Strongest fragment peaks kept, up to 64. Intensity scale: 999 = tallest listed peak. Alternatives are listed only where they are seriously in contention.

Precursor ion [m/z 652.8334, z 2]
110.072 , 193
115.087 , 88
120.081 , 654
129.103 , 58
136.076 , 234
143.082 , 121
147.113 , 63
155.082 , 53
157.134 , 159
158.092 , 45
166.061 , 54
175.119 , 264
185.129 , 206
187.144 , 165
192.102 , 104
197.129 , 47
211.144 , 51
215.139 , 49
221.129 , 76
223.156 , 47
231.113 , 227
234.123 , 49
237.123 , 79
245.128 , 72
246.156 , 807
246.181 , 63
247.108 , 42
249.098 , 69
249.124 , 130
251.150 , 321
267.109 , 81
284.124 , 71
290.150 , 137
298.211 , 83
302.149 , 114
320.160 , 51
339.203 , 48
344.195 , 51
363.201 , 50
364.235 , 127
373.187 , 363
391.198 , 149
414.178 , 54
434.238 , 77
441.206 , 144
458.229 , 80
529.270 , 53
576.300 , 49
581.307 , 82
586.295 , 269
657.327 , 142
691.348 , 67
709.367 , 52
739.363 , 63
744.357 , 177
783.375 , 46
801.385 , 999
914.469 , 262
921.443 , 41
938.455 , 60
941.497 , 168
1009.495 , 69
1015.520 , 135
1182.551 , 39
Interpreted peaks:
175.119: y1+ +R
246.156: y2+ +A
529.270: y5+ +APD
586.295: y6+ +G
657.327: y7+ +A
744.357: y8+ +S
801.385: y9+ +G
914.469: y10+ +I
1015.520: y11+ +T
143.082: b2+ +AA
290.150: b3+ +F
391.198: b4+ +T
158.092: y1-NH3+
441.206: y4-NH3+
320.160: y7-H2O++
783.375: y9-H2O+
373.187: b4-H2O+
115.087: a2+
363.201: a4+
187.144: int(TI-CO)
197.129: int(TI-H2O)
215.139: int(TI)
221.129: int(FT-CO)
231.113: int(FT-H2O)
249.124: int(FT)
284.124: int(APD)
120.081: Imm-F
Match: AAFTIGSAGAPDAR 99%
Molecular formula: C56H89N17O19 | Calculated monoisotopic mass: 1303.6521 Da | Mass error: +0.1 ppm | Share of listed intensity explained: 63% | Bond coverage: 10 of 13 | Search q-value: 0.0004 | From protein: non-specific serine/threonine protein kinase (LOC118272058, A0A2H1VPW2) | Position in protein: 371-384 | Precursor neutral mass: 1303.652 Da | Order not fixed by the main ion series: A10-D12

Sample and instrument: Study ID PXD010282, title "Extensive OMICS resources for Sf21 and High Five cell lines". Organisms in this study: Spodoptera frugiperda and Trichoplusia ni. Conditions of this sample: strain: Sf21; material: cells; extract: tryptic peptides, high pH reversed-phase prefractionated; method: MaxQuant Andromeda peak list, HCD FTMS. For digestion, trypsin was used. The software merged each recognised isotope cluster into one peak at charge 1.